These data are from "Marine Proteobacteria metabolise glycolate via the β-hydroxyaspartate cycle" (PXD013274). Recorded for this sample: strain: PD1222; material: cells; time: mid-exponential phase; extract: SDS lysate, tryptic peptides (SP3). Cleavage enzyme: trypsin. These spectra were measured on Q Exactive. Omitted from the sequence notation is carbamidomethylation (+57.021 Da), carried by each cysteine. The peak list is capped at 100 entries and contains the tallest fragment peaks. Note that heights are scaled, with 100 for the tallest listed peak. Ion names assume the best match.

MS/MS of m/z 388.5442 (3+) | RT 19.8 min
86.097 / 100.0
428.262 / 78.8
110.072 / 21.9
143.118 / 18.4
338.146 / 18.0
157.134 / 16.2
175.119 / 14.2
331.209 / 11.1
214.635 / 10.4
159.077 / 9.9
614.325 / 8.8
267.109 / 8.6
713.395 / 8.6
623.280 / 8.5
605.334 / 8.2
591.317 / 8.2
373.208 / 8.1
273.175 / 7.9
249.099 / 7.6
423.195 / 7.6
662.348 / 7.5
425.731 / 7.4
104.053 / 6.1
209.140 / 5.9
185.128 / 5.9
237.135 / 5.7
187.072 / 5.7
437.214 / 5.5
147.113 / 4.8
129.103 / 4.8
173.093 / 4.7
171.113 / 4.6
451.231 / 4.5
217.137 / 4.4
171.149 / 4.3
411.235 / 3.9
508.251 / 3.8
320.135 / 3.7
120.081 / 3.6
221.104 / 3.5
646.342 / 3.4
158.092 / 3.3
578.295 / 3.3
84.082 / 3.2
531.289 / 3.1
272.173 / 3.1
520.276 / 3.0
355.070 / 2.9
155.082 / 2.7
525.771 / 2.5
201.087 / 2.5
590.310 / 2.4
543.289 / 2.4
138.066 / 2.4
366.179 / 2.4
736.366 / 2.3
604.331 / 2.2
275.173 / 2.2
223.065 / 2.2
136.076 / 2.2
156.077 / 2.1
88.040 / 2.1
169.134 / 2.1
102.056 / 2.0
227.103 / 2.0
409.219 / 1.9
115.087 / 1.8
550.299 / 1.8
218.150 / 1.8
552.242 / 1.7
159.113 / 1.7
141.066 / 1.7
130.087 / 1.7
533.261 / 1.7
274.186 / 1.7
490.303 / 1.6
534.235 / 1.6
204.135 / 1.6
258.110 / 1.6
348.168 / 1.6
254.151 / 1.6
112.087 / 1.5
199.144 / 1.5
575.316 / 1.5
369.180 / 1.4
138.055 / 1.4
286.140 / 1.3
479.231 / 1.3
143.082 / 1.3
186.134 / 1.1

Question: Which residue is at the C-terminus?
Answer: Arginine, symbol R.

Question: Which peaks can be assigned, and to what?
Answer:
L/I immonium	86.097
D immonium	88.040
E immonium	102.056
H immonium	110.072
R-NH3 immonium	112.087
int. VA-CO	143.118
int. PG	155.082
a2	157.134
y1-NH3	158.092
int. AD-CO	159.077
int. VA	171.113
int. AE-CO	173.093
y1	175.119
b2	185.128
b2 M+1	186.134
int. AD	187.072
int. AE	201.087
int. HV-CO	209.140
y4^2	214.635
int. HV	237.135
int. EH-H2O	249.099
int. PGV	254.151
int. EH	267.109
y2	274.186
int. VAD	286.140
int. AEH-H2O	320.135
y3	331.209
int. AEH	338.146
int. EHV-H2O	348.168
int. EHV	366.179
int. DPGV	369.180
y4-NH3	411.235
y8^2	425.731
y4	428.262
int. AEHV	437.214
b4	451.231
y10^2	525.771
y5	543.289
b5	550.299
y6	614.325
y7	713.395
b7	736.366

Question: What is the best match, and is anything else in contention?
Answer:
1. LAEHVADPGVR | near certain, 99%

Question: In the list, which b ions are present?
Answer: b2, b4, b5 and b7.

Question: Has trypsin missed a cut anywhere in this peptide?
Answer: Zero.

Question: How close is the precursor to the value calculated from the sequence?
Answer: +1.1 ppm, based on a calculated m/z of 388.5438.

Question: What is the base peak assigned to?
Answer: The peak at m/z 86.097 is the ion L/I immonium, which here means the immonium ion of leucine or isoleucine.